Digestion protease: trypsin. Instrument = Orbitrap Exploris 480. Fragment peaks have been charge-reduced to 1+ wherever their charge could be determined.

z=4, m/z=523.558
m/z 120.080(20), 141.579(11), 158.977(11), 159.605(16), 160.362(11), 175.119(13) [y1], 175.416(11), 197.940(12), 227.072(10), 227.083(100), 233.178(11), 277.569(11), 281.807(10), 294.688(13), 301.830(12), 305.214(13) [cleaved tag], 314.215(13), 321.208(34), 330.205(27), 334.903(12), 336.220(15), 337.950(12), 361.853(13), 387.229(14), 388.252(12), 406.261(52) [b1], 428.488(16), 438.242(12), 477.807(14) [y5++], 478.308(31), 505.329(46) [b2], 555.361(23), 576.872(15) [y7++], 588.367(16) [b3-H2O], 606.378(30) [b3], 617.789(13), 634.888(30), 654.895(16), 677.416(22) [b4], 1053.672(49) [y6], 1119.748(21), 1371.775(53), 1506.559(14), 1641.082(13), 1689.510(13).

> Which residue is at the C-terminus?
R (arginine).

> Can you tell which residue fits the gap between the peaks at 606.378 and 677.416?
Spacing 71.038 -> alanine (A), residue mass 71.037.

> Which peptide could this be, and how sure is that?
(+304.21)-TVTAM(+15.99)DVVYALK(+304.21)R - high

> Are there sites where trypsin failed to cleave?
1; cleavage was missed after K12.

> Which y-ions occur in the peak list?
y1, y5, y6 and y7.

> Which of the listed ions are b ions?
b1, b2, b3 and b4.